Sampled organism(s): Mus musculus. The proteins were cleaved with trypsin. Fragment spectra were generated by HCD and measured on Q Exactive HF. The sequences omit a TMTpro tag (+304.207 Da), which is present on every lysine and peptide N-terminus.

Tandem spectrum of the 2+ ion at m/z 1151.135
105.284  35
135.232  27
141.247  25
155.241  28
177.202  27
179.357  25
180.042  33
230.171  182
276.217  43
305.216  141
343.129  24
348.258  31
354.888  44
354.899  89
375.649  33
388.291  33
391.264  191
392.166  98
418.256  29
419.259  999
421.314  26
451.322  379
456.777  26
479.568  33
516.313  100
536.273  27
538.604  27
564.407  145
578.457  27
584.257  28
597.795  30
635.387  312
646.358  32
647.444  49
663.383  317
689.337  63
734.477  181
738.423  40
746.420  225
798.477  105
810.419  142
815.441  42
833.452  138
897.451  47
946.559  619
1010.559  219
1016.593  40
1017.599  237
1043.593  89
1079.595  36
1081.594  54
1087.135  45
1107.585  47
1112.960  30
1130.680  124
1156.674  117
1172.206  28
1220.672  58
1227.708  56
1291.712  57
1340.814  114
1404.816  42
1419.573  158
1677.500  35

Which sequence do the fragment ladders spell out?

The 2+ precursor at m/z 1151.135 corresponds to a neutral mass of 2300.255 Da.

y fragments, read from the C-terminus, starting with one water and one proton (19.018):
y1 451.322: +432.304 = K(+304.21)
y2 564.407: +113.085 = L/I
y4 798.477: +234.070 = maybe M(+15.99) + S; order not shown
y6 1010.559: +212.082 = maybe D + P; order not shown
y7 1081.594: +71.035 = A
y(n) 1404.816: +323.222 = an unassigned stretch
Gap between the last y ion and the whole peptide (MH+): 896.45 = an unassigned stretch

b series | from N-terminus | start H+ (1.007):
b1 419.259: +418.252 = N with the terminal +304.21
b2 516.313: +97.054 = P
b3 663.383: +147.070 = F
b4 810.419: +147.036 = M(+15.99)
b5 897.451: +87.032 = S
b7 1107.585: +210.134 = maybe L/I + P; order not shown
b8 1220.672: +113.087 = L/I
b9 1291.712: +71.040 = A

Combined: NPFM(+15.99)S[210.134]LA[212.082][234.070]LK. These steps give only the mass of each gap. Leu and Ile weigh the same, so both are written L.

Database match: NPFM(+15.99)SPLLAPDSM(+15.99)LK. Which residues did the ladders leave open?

Gap 210.134 -> PL (210.137)
Gap 212.082 -> PD (212.080)
Gap 234.070 -> SM(+15.99) (234.067)
Whole peptide: calculated 2300.241 Da, measured 2300.255.

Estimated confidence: 99%
Annotated peaks: y1 (451.322) | y2 (564.407) | y4 (798.477) | y6 (1010.559) | y7 (1081.594) | y10 (1404.816) | b1 (419.259) | b2 (516.313) | b3 (663.383) | b4 (810.419) | b5 (897.451) | b7 (1107.585) | b8 (1220.672) | b9 (1291.712) | y3-CH4SO (647.444) | y4-CH4SO (734.477) | y6-CH4SO (946.559) | y7-CH4SO (1017.599) | y8-CH4SO (1130.680) | y10-CH4SO (1340.814) | b3-NH3 (646.358) | b4-CH4SO (746.420) | b5-CH4SO (833.452) | b7-CH4SO (1043.593) | b8-CH4SO (1156.674) | b9-CH4SO (1227.708) | a1 (391.264) | a3 (635.387) | a7 (1079.595) | internal-PFM(+15.99) (392.166) | internal-PFM(+15.99)SPL (689.337) | intact tag (305.216)